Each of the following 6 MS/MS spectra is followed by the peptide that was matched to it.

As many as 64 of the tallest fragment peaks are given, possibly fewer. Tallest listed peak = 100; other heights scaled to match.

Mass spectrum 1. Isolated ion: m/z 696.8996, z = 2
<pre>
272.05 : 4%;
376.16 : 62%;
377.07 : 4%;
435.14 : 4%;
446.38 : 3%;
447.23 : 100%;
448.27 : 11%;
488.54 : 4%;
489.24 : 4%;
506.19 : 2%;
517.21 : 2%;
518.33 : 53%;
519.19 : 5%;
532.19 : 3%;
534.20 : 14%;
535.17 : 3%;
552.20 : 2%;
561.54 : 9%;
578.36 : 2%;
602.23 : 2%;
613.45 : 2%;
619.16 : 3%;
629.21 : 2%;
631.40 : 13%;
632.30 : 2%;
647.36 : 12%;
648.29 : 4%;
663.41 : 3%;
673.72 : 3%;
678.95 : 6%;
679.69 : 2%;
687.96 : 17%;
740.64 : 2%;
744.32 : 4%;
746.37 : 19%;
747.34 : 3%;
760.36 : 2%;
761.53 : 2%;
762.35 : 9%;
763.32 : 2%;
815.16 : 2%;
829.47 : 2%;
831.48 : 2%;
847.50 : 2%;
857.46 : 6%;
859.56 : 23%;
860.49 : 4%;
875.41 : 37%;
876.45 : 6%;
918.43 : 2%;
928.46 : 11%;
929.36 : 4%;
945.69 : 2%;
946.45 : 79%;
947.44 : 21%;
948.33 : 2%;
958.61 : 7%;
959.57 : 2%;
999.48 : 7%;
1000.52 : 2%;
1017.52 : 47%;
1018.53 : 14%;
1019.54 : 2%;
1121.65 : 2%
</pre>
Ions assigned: 376.16 [y1 +K[TMT6plex]], 447.23 [y2 +A], 518.33 [y3 +A], 631.40 [y4 +L], 746.37 [y5 +D], 859.56 [y6 +L], 958.61 [y7 +V], 1121.65 [y8 +Y], 561.54 [y8^2+], 272.05 [b3 +DGV], 435.14 [b4 +Y], 534.20 [b5 +V], 647.36 [b6 +L], 762.35 [b7 +D], 875.41 [b8 +L], 946.45 [b9 +A], 1017.52 [b10 +A], 629.21 [b6-H2O], 744.32 [b7-H2O], 857.46 [b8-H2O], 928.46 [b9-H2O], 999.48 [b10-H2O], 506.19 [a5], 918.43 [a9], 687.96 [p-H2O^2+], 377.07 [y1 iso1], 448.27 [y2 iso1], 519.19 [y3 iso1], 535.17 [b5 iso1], 632.30 [y4 iso1], 648.29 [b6 iso1], 747.34 [y5 iso1], 763.32 [b7 iso1], 860.49 [y6 iso1], 876.45 [b8 iso1], 929.36 [b9-H2O iso1], 947.44 [b9 iso1], 959.57 [y7 iso1], 1000.52 [b10-H2O iso1], 1018.53 [b10 iso1]
Candidate: DGVYVLDLAAK[TMT6plex]
Probability correct: 99%
Modified residues: a TMT 6/10/11-plex tag on K11
Chemical formula: C61[13C]4H106N13[15N]O19
Calculated monoisotopic mass: 1391.7863 Da
Taxon: Homo sapiens

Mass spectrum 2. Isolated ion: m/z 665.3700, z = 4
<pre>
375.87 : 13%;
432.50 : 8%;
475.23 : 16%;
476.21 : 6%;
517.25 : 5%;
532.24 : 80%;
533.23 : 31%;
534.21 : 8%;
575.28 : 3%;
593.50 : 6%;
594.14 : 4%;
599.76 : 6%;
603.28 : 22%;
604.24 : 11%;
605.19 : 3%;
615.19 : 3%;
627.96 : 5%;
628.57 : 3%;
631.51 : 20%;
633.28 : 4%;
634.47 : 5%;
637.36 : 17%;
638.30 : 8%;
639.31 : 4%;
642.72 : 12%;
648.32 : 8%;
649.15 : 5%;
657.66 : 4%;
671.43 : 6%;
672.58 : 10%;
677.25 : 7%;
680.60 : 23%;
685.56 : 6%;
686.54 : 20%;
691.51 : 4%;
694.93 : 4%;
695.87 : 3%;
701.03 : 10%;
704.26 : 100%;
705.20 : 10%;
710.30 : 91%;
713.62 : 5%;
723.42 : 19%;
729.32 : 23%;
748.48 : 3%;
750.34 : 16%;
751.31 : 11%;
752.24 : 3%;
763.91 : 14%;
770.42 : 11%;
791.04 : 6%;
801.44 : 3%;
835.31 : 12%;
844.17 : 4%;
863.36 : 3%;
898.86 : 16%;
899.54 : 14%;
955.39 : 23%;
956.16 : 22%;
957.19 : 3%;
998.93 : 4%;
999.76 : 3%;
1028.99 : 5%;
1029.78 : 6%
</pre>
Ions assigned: 475.23 [y4], 532.24 [y5 +G], 603.28 [y6 +A], 750.34 [y7 +F], 375.87 [y7^2+], 863.36 [y8 +I], 713.62 [b11^2+], 898.86 [b15^2+], 955.39 [b16^2+ +I], 637.36 [b16^3+], 770.42 [b7-NH3], 476.21 [y4 iso1], 533.23 [y5 iso1], 604.24 [y6 iso1]
Candidate: GVTIPYRPK[TMT6plex]PSSSPVIFAGGQDR
Probability correct: 90%
Modified residues: a TMT 6/10/11-plex tag on K9
Chemical formula: C117[13C]4H193N32[15N]O34
Calculated monoisotopic mass: 2657.4492 Da
Taxon: Homo sapiens

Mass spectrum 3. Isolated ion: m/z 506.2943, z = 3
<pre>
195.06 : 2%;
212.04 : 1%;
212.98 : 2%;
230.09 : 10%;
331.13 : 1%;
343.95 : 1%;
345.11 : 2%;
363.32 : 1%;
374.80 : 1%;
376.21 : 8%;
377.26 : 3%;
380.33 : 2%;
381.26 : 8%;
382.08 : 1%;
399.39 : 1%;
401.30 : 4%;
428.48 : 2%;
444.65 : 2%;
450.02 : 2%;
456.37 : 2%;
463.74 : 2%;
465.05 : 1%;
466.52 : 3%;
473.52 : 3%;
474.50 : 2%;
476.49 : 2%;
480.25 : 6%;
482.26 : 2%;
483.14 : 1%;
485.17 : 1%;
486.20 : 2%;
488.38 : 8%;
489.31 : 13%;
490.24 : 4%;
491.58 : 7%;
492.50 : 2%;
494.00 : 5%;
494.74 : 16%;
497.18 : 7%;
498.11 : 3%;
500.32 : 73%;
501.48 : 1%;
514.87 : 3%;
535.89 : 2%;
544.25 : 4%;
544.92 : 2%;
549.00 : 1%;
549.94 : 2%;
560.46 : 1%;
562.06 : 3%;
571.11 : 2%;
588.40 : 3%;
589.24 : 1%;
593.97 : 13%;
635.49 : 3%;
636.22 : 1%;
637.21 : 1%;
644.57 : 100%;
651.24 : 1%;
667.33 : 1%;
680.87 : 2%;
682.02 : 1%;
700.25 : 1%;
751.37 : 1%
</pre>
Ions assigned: 489.31 [y2 +LK[TMT6plex]], 588.40 [y3 +V], 444.65 [y5^2+ +HY], 480.25 [y6^2+ +A], 544.25 [y7^2+ +Q], 593.97 [y8^2+ +V], 644.57 [y9^2+ +T], 230.09 [b2 +TQ], 514.87 [b9^2+], 500.32 [p-H2O^3+], 490.24 [y2 iso1], 589.24 [y3 iso1]
Candidate: TQTVQAHYVLK[TMT6plex]
Probability correct: 99%
Modified residues: a TMT 6/10/11-plex tag on K11
Chemical formula: C66[13C]4H114N17[15N]O19
Calculated monoisotopic mass: 1515.8612 Da
Taxon: Bos taurus

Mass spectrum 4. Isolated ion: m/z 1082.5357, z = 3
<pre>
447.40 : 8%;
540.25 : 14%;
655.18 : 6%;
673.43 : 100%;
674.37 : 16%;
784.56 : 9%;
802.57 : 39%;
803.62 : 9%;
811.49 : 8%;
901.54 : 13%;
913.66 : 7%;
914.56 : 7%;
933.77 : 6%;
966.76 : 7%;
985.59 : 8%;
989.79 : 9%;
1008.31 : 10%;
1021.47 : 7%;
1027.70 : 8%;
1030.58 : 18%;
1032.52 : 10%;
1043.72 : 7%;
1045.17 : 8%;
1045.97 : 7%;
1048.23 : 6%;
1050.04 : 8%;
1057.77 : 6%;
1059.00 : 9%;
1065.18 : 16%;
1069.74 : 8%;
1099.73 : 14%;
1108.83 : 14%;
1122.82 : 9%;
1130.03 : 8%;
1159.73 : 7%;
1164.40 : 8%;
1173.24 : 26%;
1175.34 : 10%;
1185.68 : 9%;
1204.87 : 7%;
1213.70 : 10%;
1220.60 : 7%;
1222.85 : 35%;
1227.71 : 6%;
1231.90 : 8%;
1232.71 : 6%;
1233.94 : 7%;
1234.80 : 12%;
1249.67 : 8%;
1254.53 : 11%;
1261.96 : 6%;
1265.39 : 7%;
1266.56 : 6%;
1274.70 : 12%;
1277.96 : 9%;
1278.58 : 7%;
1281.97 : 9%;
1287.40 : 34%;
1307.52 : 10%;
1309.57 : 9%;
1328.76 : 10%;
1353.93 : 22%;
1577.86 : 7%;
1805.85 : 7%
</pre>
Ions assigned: 447.40 [y2 +AK[TMT6plex]], 673.43 [y4 +PE], 802.57 [y5 +E], 901.54 [y6 +V], 1030.58 [y7 +E], 1261.96 [y22^2+], 1353.93 [y24^2+ +PS], 540.25 [b5], 811.49 [b8 +PSS], 1227.71 [b12], 985.59 [b20^2+], 1059.00 [b21^2+ +F], 1108.83 [b22^2+ +V], 1173.24 [b23^2+ +E], 1222.85 [b24^2+ +V], 1287.40 [b25^2+ +E], 1050.04 [b21-H2O^2+], 1099.73 [b22-H2O^2+], 1213.70 [b24-H2O^2+], 674.37 [y4 iso1], 803.62 [y5 iso1]
Candidate: SLEPLPSSGPDFGGLGEEAEFVEVEPEAK[TMT6plex]
Probability correct: 90%
Modified residues: a TMT 6/10/11-plex tag on K29
Chemical formula: C142[13C]4H222N31[15N]O51
Calculated monoisotopic mass: 3244.5866 Da
Taxon: Homo sapiens

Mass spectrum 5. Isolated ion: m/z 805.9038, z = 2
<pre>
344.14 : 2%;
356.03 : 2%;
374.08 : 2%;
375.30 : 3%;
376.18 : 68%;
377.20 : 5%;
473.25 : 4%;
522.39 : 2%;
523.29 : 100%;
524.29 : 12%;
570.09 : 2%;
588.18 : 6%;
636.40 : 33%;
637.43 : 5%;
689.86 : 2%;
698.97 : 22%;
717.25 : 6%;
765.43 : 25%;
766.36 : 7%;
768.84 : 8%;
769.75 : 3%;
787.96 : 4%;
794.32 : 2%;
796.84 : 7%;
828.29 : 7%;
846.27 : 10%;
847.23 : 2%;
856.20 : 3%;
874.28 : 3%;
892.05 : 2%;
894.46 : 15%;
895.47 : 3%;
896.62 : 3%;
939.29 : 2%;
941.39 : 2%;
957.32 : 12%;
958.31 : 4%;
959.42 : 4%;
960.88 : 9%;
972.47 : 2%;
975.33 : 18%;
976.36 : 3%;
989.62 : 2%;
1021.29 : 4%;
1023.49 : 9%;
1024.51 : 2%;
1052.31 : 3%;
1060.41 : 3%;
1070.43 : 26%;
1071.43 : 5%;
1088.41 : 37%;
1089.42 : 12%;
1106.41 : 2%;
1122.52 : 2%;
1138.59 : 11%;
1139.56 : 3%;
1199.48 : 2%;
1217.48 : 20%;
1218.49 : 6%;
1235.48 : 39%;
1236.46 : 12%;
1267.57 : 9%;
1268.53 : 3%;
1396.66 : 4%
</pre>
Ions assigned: 376.18 [y1 +K[TMT6plex]], 523.29 [y2 +F], 636.40 [y3 +L], 765.43 [y4 +E], 894.46 [y5 +E], 1023.49 [y6 +E], 1138.59 [y7 +D], 1267.57 [y8 +E], 1396.66 [y9 +E], 698.97 [y9^2+], 344.14 [b3 +TLE], 473.25 [b4 +E], 588.18 [b5 +D], 717.25 [b6 +E], 846.27 [b7 +E], 975.33 [b8 +E], 1088.41 [b9 +L], 1235.48 [b10 +F], 570.09 [b5-H2O], 828.29 [b7-H2O], 957.32 [b8-H2O], 1070.43 [b9-H2O], 1217.48 [b10-H2O], 1060.41 [a9], 796.84 [p-H2O^2+], 377.20 [y1 iso1], 524.29 [y2 iso1], 637.43 [y3 iso1], 766.36 [y4 iso1], 847.23 [b7 iso1], 895.47 [y5 iso1], 976.36 [b8 iso1], 1024.51 [y6 iso1], 1089.42 [b9 iso1], 1139.56 [y7 iso1], 1236.46 [b10 iso1], 1268.53 [y8 iso1]
Candidate: TLEEDEEELFK[TMT6plex]
Probability correct: 99%
Modified residues: a TMT 6/10/11-plex tag on K11
Chemical formula: C68[13C]4H112N13[15N]O27
Calculated monoisotopic mass: 1609.7926 Da
Taxon: Homo sapiens

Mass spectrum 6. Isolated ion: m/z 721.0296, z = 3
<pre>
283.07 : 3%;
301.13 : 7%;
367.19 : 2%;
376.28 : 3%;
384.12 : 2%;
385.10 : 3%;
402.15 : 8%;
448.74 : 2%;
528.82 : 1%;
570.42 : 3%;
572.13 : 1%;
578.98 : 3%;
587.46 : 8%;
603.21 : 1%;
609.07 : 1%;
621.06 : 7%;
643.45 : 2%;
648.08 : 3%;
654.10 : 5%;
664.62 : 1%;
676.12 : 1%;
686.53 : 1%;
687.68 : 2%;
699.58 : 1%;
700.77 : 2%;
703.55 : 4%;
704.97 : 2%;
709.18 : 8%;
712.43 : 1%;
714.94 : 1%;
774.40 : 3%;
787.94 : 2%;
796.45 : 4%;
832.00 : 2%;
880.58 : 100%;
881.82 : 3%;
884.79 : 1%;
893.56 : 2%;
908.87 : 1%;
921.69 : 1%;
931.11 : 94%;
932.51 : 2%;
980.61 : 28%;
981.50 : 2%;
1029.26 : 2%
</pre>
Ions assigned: 376.28 [y1 +K[TMT6plex]], 578.98 [y5^2+], 709.18 [y7^2+ +ME], 774.40 [y8^2+ +M], 832.00 [y9^2+ +D], 880.58 [y10^2+ +P], 587.46 [y10^3+], 931.11 [y11^2+ +T], 621.06 [y11^3+], 980.61 [y12^2+ +V], 654.10 [y12^3+], 301.13 [b3 +NSV], 402.15 [b4 +T], 283.07 [b3-H2O], 384.12 [b4-H2O], 385.10 [b4-NH3]
Candidate: NSVTPDMMEEMYK[TMT6plex]K[TMT6plex]
Probability correct: 99%
Modified residues: a TMT 6/10/11-plex tag on K13 and a TMT 6/10/11-plex tag on K14
Chemical formula: C87[13C]8H155N19[15N]2O29S3
Calculated monoisotopic mass: 2160.0671 Da
Taxon: Homo sapiens

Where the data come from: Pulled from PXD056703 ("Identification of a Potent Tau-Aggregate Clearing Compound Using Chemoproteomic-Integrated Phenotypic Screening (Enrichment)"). The sample was prepared from Homo sapiens. Live SH-SY5Y cells treated with probe (5 µM) ± competitor (25 µM) 30 min; lysis, CuAAC click to biotin-azide, MeOH/CHCl3 precipitation, reduction/alkylation, streptavidin enrichment, on-bead trypsin digestion, TMT labelling, fractionation; Orbitrap Fusion Lumos. The sample: strain: SH-SY5Y; material: cell lysate; extract: streptavidin enrichment of probe-labelled proteins. Digestion enzyme: trypsin. Measured on Orbitrap Fusion Lumos (CID). Fragment m/z values are accurate only to about 0.5.